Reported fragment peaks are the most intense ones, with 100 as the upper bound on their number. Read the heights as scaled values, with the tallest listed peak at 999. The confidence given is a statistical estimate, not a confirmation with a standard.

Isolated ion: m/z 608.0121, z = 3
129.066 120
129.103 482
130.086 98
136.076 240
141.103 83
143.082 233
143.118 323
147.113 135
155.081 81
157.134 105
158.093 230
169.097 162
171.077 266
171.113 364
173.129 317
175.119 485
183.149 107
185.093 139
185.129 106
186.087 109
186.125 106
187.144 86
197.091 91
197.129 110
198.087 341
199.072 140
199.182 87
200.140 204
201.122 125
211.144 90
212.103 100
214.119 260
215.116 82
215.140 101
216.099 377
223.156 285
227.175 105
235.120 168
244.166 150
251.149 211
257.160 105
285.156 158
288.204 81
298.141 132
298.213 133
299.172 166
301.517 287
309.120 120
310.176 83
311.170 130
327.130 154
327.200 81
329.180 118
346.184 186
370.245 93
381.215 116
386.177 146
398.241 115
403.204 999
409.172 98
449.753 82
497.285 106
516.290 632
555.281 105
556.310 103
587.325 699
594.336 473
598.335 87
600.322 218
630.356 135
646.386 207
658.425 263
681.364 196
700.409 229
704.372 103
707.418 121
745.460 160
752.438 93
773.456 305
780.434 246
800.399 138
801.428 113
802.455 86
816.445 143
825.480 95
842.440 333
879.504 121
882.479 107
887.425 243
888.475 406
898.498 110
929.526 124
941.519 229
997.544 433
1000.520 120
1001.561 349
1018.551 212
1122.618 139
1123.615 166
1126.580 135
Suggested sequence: VAVNLAKEPAEIALGGGGR (secure)
Modifications: none
Chemical formula: C79H136N24O25
Calculated mass: 1821.0108 Da
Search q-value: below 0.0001
Precursor neutral mass: 1821.014 Da
Peaks accounted for:
mz,ion
403.204,y5+
587.325,y7+
516.290,y6+
175.119,y1+
997.544,y11+
171.113,b2+
143.118,a2+
158.093,y1-NH3+
700.409,y8+
346.184,y4+
1123.615,b11+ isotope
299.172,NLA internal
285.156,AVN internal
386.177,y5-NH3+
1122.618,b11+
1126.580,y12+
298.213,IAL internal
298.141,EPA internal
311.170,AKE-H2O internal
329.180,AKE internal
398.241,AVNL internal
882.479,y10-H2O+
497.285,b10++
555.281,y12-NH3++
825.480,b8+
215.116,y2-NH3+
327.200,VNL internal

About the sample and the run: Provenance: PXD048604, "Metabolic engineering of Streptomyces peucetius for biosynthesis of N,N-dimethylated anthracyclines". The sample comes from Streptomyces peucetius subsp. caesius. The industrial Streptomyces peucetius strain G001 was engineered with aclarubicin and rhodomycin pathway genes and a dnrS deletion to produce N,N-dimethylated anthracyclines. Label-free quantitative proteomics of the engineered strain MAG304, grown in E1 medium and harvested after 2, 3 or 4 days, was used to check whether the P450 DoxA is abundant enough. The digest was prepared with trypsin. Peptides were fragmented with HCD and the spectra were recorded on Q Exactive HF.